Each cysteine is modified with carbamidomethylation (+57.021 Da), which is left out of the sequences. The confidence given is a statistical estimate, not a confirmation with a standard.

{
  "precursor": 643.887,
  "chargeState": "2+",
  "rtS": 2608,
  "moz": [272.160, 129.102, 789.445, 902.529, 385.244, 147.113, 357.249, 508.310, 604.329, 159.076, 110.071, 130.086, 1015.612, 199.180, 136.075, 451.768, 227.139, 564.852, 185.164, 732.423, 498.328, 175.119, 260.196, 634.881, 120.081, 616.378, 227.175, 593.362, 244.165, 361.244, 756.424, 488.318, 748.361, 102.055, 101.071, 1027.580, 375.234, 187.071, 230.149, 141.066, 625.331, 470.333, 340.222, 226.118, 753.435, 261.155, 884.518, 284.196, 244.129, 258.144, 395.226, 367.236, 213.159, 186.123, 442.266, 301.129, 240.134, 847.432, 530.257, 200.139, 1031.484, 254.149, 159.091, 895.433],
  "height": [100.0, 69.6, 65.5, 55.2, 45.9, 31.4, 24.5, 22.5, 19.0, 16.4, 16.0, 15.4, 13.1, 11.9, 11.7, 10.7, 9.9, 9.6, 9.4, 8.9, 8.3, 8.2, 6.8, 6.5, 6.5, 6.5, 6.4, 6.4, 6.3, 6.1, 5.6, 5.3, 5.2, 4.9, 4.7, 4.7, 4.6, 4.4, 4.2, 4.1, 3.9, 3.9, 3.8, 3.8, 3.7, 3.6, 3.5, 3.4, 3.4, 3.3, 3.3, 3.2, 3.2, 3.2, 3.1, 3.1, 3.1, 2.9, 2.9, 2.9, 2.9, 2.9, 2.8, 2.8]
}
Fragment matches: 147.113 [y1], 260.196 [y2], 361.244 [y3], 604.329 [y6], 732.423 [y7], 789.445 [y8], 395.226 [y8^2+], 902.529 [y9], 451.768 [y9^2+], 1015.612 [y10], 508.310 [y10^2+], 564.852 [y11^2+], 593.362 [y12^2+], 159.076 [b2], 272.160 [b3], 385.244 [b4], 498.328 [b5], 1027.580 [b11], 129.102 [y1-18], 130.086 [y1-17], 884.518 [y9-18], 141.066 [b2-18], 254.149 [b3-18], 367.236 [b4-18], 244.165 [a3], 357.249 [a4], 470.333 [a5], 634.881 [prec-18^2+], 186.123 [GK internal], 187.071 [GE internal], 199.180 [LI-28 internal], 227.175 [LI internal], 284.196 [GLI internal], 102.055 [E immonium]
Rank 1: TGLIIGKGGETIK
Estimated probability: 0.99
Mods: none; Formula: C57H103N15O18; Monoisotopic mass: 1285.7606 Da; Share of listed intensity explained: 80%; Backbone bonds with an ion: 10 of 12; Observed mass: 1285.759 Da; Residues whose order the peaks leave open: G8-E10

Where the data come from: Sample from Homo sapiens. The proteins had been digested by trypsin. The method of fragmentation was HCD.